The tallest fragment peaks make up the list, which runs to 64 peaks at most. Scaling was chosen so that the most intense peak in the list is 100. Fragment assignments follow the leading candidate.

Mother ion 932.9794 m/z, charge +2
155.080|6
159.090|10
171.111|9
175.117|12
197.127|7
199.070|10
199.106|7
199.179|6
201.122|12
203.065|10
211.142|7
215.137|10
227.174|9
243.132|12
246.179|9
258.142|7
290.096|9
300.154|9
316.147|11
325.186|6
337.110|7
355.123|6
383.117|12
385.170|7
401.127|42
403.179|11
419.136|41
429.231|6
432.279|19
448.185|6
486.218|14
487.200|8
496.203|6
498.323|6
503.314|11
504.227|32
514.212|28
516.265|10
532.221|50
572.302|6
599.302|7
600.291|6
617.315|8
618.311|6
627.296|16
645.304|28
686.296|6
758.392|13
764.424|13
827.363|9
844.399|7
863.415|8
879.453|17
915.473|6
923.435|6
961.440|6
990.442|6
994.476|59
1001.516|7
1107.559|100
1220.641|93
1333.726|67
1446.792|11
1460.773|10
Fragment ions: 246.179 = y_2 +VK, 432.279 = y_4 +SV, 503.314 = y_5 +A, 764.424 = y_7 +NF, 879.453 = y_8 +D, 994.476 = y_9 +D, 1107.559 = y_10 +L, 1220.641 = y_11 +I, 1333.726 = y_12 +I, 419.136 = b_4, 532.221 = b_5 +I, 645.304 = b_6 +I, 758.392 = b_7 +I, 199.070 = b_2-H2O, 401.127 = b_4-H2O, 514.212 = b_5-H2O, 627.296 = b_6-H2O, 504.227 = a_5, 199.179 = int(II-CO), 203.065 = int(SD), 227.174 = int(II), 258.142 = int(ASV), 290.096 = int(SSD), 316.147 = int(SDI), 403.179 = int(SSDI), 429.231 = int(SDII)
Suggested sequence: ESSDIIILDDNFASVVK
Probability correct: 99%
Monoisotopic mass: 1863.9466 Da | Explained intensity: 70% | Bonds covered: 10 of 16 | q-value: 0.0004 | Observed mass: 1863.944 Da | Order not shown by the fragments: E1-D4, N11-F12, S14-V15, V16-K17

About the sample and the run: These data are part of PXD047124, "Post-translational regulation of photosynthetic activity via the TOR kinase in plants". Sample source (organism): Nicotiana benthamiana. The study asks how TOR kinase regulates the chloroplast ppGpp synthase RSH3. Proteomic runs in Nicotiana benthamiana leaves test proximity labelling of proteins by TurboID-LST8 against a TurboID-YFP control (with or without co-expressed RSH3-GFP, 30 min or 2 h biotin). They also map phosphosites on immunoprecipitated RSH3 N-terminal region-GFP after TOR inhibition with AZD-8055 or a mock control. The sample: material: leaf; treatment: biotin labelling; time: 30 min; extract: streptavidin enrichment of biotinylated proteins. The protease used was trypsin. The instrument in this experiment was Q Exactive; ions were fragmented by HCD.